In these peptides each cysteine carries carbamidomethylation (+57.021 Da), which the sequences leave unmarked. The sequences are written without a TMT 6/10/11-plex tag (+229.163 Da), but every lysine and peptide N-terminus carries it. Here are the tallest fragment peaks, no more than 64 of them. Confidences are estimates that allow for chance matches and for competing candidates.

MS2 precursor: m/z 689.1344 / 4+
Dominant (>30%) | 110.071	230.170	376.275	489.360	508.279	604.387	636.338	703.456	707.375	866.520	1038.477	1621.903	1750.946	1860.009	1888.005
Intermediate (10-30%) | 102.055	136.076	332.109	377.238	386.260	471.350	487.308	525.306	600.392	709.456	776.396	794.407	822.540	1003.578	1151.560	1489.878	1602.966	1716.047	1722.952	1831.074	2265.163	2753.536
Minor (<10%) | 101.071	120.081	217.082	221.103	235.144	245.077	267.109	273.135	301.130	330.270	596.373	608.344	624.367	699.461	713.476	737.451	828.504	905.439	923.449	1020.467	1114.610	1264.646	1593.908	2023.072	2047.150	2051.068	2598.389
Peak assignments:
y1 +K: 376.275
y2 +L: 489.360
y3 +D: 604.387
y4 +V: 703.456
y5 +Y: 866.520
y6 +H: 1003.578
y8 +KE: 1489.878
y9 +L: 1602.966
y10 +L: 1716.047
y11 +D: 1831.074
y13 +SE: 2047.150
b1 +F: 377.238
b2 +M: 508.279
b3 +Q: 636.338
b4 +A: 707.375
b5 +S: 794.407
b6 +E: 923.449
b7 +D: 1038.477
b8 +L: 1151.560
b9 +L: 1264.646
b10 +K: 1621.903
b11 +E: 1750.946
b12 +H: 1888.005
b13 +Y: 2051.068
b15 +VD: 2265.163
y2-H2O: 471.350
y7-H2O: 1114.610
b5-H2O: 776.396
b6-H2O: 905.439
b7-H2O: 1020.467
a3: 608.344
a10: 1593.908
a11: 1722.952
a12: 1860.009
a13: 2023.072
int SE: 217.082
int ED: 245.077
int EH: 267.109
int HY-CO: 273.135
int HY: 301.130
int SED: 332.109
int KE: 487.308
int LKE: 600.392
int KEH: 624.367
int DLLK: 699.461
int LLKE: 713.476
int LKEH: 737.451
immonium Q: 101.071
immonium E: 102.055
immonium H: 110.071
immonium F: 120.081
immonium Y: 136.076
tag ion: 230.170
ID: FMQASEDLLKEHYVDLK 0.99
Mods: only the fixed ones
Molecular formula: C117[13C]12H204N25[15N]3O35S
Bonds covered: 16 of 16
Order not fixed by the main ion series: none

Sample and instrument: Species: Homo sapiens. Biopsies lysed in 8 M urea, homogenized, reduced/alkylated, trypsin digested, TMT-11plex labelled and pooled; offline reverse-phase fractionation (discovery cohort); TiO2 phosphopeptide enrichment; Easy nLC 1200 nanoflow LC on Q Exactive HF-X, HCD; MaxQuant search. The sample: material: esophageal biopsy; multiplexed: Barrett's esophagus, paired adjacent normal and non-Barrett's control biopsies. The enzyme used for digestion was trypsin. Acquisition instrument: Q Exactive HF-X. Fragments with a clear isotope pattern were recalculated as singly charged ions.